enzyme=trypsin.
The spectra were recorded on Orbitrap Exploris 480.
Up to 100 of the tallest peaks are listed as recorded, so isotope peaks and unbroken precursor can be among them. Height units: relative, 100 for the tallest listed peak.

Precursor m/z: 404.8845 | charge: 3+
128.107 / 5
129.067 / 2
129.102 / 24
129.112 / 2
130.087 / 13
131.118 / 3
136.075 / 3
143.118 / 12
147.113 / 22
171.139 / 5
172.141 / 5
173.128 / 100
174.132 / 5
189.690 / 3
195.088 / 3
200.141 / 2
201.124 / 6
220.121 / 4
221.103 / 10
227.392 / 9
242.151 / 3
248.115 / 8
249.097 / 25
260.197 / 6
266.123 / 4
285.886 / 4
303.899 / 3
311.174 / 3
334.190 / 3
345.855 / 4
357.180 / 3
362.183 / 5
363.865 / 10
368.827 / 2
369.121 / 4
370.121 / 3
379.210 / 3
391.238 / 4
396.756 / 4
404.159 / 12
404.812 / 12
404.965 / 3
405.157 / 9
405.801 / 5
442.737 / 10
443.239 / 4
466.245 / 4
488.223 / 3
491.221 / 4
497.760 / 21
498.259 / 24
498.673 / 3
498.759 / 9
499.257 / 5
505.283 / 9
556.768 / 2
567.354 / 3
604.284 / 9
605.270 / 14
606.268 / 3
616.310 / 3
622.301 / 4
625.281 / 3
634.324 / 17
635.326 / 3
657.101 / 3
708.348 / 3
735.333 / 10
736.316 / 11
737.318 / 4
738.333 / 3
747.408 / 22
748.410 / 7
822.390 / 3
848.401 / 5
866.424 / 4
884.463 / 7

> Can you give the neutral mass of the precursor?
1211.632 Da, where the mass equals 3 times (m/z − 1.00728).

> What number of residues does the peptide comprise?
Residues: 10.

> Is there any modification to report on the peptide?
No, none to report.

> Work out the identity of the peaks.
147.113 y1, 260.197 y2, 391.238 y3, 505.283 y4, 634.324 y5, 747.408 y6, 884.463 y7, 442.737 y7++, 201.124 b2, 466.245 b4, 129.102 y1-H2O, 130.087 y1-NH3, 616.310 y5-H2O, 497.760 y8-H2O++, 311.174 b3-H2O, 173.128 a2, 242.151 int IQ, 266.123 int QH, 357.180 int IEN, 379.210 int IQH, 174.132 a2 M+1, 443.239 y7++ M+1, 498.259 y8-H2O++ M+1, 498.759 y8-H2O++ M+2, 499.257 y8-H2O++ M+3, 635.326 y5 M+1, 748.410 y6 M+1

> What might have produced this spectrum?
SIQHIENMLK (prob. 99%)

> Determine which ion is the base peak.
The peak at m/z 173.128 is the ion a2, which here means the first 2 residues (SI), charge 1+, minus CO.

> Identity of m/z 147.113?
Ion y1 is the peak at m/z 147.113: the last residue (K), charge 1+.